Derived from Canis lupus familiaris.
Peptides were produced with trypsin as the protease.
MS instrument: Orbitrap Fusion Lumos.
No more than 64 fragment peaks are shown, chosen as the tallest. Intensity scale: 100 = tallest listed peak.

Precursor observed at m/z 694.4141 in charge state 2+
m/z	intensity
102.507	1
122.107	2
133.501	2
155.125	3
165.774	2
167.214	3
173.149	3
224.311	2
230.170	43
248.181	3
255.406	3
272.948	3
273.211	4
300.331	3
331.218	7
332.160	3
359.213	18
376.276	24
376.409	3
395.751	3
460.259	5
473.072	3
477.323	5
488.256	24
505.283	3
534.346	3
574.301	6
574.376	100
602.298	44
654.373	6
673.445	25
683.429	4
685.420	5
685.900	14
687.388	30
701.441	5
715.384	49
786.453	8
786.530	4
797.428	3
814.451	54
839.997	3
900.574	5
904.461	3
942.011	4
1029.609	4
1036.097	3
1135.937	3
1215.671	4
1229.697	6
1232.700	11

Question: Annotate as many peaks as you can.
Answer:
- y3, 574.38
- b5, 814.45
- b4, 715.38
- b3, 602.30
- whole tag, 230.17
- a4, 687.39
- y4, 673.45
- b2, 488.26
- y1, 376.28
- b1, 359.21
- parent-NH3++, 685.90
- a5, 786.45
- a1, 331.22
- a3, 574.30
- y6, 900.57
- y2, 477.32
- a2, 460.26
- y5, 786.53
- y7, 1029.61
- b5-NH3, 797.43

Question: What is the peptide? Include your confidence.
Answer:
* (tmt)-EENIVPTK(tmt) (confidence 99%)